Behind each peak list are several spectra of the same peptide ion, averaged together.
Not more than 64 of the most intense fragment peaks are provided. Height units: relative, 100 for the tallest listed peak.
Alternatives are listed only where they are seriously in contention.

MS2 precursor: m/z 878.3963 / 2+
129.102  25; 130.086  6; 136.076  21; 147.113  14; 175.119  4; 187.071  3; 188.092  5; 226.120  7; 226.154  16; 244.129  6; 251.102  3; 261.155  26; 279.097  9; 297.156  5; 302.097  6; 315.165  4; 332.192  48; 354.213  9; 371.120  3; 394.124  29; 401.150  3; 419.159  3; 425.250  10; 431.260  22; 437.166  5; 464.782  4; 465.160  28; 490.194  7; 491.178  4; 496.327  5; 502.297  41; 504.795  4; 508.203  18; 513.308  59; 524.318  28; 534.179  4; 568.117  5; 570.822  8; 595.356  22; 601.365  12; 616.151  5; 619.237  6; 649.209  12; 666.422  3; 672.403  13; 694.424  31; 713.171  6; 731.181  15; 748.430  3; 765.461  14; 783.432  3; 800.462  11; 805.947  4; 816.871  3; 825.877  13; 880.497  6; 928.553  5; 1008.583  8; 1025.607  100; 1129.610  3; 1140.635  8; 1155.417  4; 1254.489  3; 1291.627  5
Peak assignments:
129.102 → y1-18
130.086 → y1-17
136.076 → imm Y
147.113 → y1
187.071 → internal DA
226.154 → internal PK
244.129 → y2-17
251.102 → a2
261.155 → y2
279.097 → b2
302.097 → internal DDA
315.165 → y3-17
332.192 → y3
354.213 → internal PKQ
394.124 → b3
425.250 → internal PKQA
431.260 → y4
437.166 → a4
464.782 → y9^2
465.160 → b4
502.297 → y5
504.795 → y10-17^2
513.308 → y10^2
524.318 → internal PKQAV
534.179 → b9-17^2
570.822 → y11^2
595.356 → internal PKQAVA
601.365 → y6
616.151 → b5
619.237 → b11-17^2
672.403 → y7
713.171 → b6-18
731.181 → b6
783.432 → y8-17
800.462 → y8
928.553 → y9
1008.583 → y10-17
1025.607 → y10
1140.635 → y11
1155.417 → b10
1254.489 → b11
1291.627 → y12
Best hit: YDDAC[Trioxidation]DPKQAVAVANK (confident, 99%)
Modified residues: trioxidation on C5
Chemical formula: C72H114N20O29S
Bonds covered: 14 of 15

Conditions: Organism of origin: Escherichia coli. Peptides were fragmented with HCD.